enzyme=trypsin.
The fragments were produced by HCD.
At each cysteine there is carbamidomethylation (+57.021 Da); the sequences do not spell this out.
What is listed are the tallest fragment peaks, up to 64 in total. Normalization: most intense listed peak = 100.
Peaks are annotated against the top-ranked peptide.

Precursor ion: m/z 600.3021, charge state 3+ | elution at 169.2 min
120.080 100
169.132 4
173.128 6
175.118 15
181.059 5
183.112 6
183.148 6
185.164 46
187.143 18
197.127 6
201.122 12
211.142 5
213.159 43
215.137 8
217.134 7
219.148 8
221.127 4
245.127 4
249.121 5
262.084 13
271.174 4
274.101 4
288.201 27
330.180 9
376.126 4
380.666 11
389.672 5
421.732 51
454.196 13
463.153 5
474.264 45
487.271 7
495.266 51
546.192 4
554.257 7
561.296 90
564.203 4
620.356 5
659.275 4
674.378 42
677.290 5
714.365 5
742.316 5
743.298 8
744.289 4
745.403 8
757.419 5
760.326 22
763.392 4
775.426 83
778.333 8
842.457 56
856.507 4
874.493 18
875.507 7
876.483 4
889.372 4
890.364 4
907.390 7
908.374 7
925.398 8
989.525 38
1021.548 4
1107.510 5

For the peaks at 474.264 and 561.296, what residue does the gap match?
With a residue mass of 87.032, serine (S) matches the gap of 87.032.

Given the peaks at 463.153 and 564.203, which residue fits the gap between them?
The spacing comes out at 101.050. That corresponds to threonine (T), residue mass 101.048.

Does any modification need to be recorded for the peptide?
Yes, the peptide bears oxidation on M2.

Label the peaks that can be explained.
immonium F (120.080), y5 (561.296), y7 (775.426), y4 (474.264), y6 (674.378), y2 (288.201), b7-H2O (760.326), y8 (874.493), int. TL-CO (187.143), y1 (175.118), b2 (262.084), int. VT (201.122), int. TL (215.137), b8 (925.398), b7 (778.333), b8-NH3 (908.374), b8-H2O (907.390), int. TL-H2O (197.127), int. VT-H2O (183.112), int. VT-CO (173.128), b6 (677.290), y7-H2O (757.419), int. TF (249.121), b4 (463.153), b10-H2O (1107.510), b5 (564.203), b5-H2O (546.192), b6-H2O (659.275), y2-NH3 (271.174), int. SGE (274.101), b3 (376.126), int. TF-CO (221.127)

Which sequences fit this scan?
NM(ox)NSTLTFVTLSGELR (prob. 0.99)